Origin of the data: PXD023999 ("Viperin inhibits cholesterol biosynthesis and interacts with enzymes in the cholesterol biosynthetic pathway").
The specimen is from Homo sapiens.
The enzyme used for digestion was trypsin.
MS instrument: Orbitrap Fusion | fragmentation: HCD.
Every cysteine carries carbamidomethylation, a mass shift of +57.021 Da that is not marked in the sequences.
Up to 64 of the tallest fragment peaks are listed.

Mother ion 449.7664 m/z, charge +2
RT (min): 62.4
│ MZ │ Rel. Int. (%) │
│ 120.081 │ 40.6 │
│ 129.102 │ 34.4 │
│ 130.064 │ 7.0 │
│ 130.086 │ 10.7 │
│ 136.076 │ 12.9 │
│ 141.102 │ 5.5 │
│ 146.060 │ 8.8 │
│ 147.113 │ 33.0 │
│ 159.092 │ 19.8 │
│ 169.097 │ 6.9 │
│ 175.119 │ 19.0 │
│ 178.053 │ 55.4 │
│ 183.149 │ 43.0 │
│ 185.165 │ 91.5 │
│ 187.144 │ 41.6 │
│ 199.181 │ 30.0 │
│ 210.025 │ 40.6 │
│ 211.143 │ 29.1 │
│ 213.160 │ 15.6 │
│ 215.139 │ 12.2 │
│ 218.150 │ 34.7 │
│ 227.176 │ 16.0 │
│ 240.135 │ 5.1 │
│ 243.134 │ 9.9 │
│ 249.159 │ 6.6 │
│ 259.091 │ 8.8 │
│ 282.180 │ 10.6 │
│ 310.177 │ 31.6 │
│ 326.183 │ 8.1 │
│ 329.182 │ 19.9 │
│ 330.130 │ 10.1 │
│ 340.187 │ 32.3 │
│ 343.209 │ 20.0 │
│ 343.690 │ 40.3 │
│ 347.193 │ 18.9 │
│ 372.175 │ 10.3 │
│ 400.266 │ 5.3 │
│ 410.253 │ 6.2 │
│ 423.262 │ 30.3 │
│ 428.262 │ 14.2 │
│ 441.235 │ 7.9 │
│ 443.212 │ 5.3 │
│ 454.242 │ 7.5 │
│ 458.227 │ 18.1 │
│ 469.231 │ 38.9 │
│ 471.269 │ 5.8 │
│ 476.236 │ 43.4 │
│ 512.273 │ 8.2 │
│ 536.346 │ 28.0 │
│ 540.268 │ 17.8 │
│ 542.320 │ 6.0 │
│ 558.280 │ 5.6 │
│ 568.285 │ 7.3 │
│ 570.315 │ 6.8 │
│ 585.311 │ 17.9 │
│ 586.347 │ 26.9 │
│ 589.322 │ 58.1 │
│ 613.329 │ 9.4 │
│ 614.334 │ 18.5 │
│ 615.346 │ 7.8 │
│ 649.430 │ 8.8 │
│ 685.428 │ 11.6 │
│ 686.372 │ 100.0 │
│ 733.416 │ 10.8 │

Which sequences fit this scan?
VLPLEEAK
Chance of being right: 99%

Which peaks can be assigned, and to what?
y1-H2O at 129.102, y1-NH3 at 130.086, y1 at 147.113, a2 at 185.165, b2 at 213.160, y2 at 218.150, y3-H2O at 329.182, internal EEA at 330.130, internal PLE at 340.187, y6++ at 343.690, y3 at 347.193, internal LEE at 372.175, internal LEEA at 443.212, y4-H2O at 458.227, internal PLEE at 469.231, y4 at 476.236, internal PLEEA at 540.268, y5 at 589.322, y6 at 686.372

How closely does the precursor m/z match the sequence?
Compared with the calculated m/z (449.7658), the error amounts to +1.2 ppm.